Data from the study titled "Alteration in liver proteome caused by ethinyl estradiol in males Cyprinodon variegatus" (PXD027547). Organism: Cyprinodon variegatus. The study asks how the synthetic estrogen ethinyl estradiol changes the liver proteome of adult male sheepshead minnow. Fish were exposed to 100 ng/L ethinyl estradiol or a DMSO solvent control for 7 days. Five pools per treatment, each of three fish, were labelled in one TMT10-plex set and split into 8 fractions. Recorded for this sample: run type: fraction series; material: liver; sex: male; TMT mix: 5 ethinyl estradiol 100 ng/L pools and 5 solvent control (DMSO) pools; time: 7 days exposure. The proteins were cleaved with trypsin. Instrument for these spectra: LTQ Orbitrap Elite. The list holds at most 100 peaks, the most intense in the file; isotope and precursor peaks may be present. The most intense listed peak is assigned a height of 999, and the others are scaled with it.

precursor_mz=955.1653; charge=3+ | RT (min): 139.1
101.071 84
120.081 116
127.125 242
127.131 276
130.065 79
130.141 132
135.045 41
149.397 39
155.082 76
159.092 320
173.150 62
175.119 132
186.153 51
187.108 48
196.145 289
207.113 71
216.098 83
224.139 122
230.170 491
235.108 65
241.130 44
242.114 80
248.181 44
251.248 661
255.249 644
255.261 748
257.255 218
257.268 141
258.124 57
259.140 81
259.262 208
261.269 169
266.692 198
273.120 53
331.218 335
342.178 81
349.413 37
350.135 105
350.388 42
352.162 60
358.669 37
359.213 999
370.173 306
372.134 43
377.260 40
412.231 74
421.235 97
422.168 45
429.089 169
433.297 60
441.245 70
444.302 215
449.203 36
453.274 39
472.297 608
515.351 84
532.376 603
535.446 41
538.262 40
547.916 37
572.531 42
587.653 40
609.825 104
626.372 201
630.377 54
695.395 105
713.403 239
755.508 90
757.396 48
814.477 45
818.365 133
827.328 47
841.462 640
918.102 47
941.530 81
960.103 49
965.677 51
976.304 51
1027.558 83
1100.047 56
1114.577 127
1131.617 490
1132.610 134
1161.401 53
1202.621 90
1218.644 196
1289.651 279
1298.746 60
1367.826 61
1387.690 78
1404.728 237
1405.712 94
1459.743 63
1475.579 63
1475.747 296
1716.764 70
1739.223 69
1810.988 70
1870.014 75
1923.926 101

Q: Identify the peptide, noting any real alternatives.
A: {"[TMT6plex]-EIPGSQVSFDVAWSPNC[Carbamidomethyl]IDK[TMT6plex]R": "near certain, 99%"}

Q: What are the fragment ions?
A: 175.119 is y1+, 532.376 is y2+, 266.692 is y2++, 1131.617 is y7+, 1218.644 is y8+, 609.825 is y8++, 1404.728 is y9+, 1475.747 is y10+, 359.213 is b1+, 472.297 is b2+, 626.372 is b4+, 713.403 is b5+, 841.462 is b6+, 1027.558 is b8+, 1289.651 is b10+, 515.351 is y2-NH3+, 630.377 is y3-NH3+, 1114.577 is y7-NH3+, 1387.690 is y9-NH3+, 695.395 is b5-H2O+, 331.218 is a1+, 444.302 is a2+, 155.082 is int PG, 187.108 is int VS, 207.113 is int SF-CO, 216.098 is int SQ, 235.108 is int SF, 242.114 is int PGS, 258.124 is int AW, 273.120 is int GSQ, 350.135 is int SFD, 370.173 is int PGSQ, 372.134 is int PNC[Carbamidomethyl], 449.203 is int VSFD, 101.071 is imm Q, 120.081 is imm F, 159.092 is imm W, 230.170 is intact tag, 127.125 is reporter ion, 127.131 is reporter ion, 130.141 is reporter ion

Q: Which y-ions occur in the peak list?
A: y1, y2, y7, y8, y9 and y10.

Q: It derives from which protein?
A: Di-N-acetylchitobiase (A0A3Q2CB40), residues 155 to 175.

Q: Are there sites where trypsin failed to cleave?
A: Missed cleavages: 1; C-terminal to K20.

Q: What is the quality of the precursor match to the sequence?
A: The error is 0.0 ppm, given a calculated m/z of 955.1653.